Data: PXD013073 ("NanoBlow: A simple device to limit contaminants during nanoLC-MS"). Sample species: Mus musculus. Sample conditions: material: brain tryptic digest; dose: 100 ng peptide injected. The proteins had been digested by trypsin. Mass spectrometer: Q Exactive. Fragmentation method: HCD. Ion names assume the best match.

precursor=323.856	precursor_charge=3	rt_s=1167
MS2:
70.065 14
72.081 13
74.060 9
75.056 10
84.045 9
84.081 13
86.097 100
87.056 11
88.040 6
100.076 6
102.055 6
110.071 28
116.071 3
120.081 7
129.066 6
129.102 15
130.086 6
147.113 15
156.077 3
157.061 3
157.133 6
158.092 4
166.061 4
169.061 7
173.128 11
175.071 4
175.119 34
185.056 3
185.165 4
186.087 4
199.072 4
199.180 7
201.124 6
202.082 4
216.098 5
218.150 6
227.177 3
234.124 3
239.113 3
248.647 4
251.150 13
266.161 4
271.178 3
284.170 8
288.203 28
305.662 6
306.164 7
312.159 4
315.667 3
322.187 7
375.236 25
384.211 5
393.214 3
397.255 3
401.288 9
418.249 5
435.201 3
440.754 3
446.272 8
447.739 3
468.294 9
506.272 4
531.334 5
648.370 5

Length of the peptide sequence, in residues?
9 residues long.

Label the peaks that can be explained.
{"175.119": "y1 +R", "288.203": "y2 +L", "375.236": "y3 +S", "446.272": "y4 +A", "648.370": "y6 +TT", "393.214": "y7^2 +H", "322.187": "b3 +ALH", "158.092": "y1-17", "271.178": "y2-17", "384.211": "y7-18^2", "440.754": "y8-18^2", "506.272": "b5-18", "157.133": "a2", "173.128": "int SL-28", "201.124": "int SL", "239.113": "int HT", "251.150": "int LH", "74.060": "imm(T)", "86.097": "imm(L/I)", "110.071": "imm(H)"}

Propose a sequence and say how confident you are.
ALHTTASLR
Certainty: 99%

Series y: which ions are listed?
y1, y2, y3, y4, y6 and y7.

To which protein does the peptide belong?
OX-2 membrane glycoprotein (Cd200, O54901), residues 42 to 50.

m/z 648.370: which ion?
Ion y6 is the peak at m/z 648.370: the last 6 residues (TTASLR), charge 1+.